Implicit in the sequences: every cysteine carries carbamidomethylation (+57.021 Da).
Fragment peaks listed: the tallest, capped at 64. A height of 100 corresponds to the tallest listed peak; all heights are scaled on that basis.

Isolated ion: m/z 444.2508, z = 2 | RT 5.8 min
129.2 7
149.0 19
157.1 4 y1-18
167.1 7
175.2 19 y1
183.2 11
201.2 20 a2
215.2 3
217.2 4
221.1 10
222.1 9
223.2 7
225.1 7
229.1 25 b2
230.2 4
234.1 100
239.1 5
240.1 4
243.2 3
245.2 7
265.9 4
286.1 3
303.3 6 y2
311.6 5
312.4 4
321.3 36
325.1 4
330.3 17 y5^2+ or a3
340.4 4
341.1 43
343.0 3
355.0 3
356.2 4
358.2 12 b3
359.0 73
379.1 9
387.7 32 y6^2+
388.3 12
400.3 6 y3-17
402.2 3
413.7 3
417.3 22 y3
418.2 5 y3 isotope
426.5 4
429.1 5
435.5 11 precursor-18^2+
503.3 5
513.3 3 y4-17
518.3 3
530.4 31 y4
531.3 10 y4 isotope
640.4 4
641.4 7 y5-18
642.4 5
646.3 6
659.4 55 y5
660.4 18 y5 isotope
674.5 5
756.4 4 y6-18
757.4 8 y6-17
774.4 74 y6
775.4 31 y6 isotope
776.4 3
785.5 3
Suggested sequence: LDELNKR
Posterior probability: 99%
Calculated mass: 886.4872 Da
Mass error: -0.2 ppm
Cleavages seen: 6 of 6
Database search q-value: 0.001
Protein match: Autotaxin (ENPP2, Q13822)
Position in protein: 579-585
Species: Homo sapiens
Measured neutral mass: 886.487 Da
Residues whose order the peaks leave open: none

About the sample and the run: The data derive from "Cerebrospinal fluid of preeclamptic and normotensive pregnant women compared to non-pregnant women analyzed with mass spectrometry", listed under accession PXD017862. The sample under study is from Homo sapiens. Recorded for this sample: material: cerebrospinal fluid. Protein digestion was performed with trypsin. The mass spectrometer was Orbitrap Fusion Lumos. MS2 resolution: low (0.5 m/z tolerance).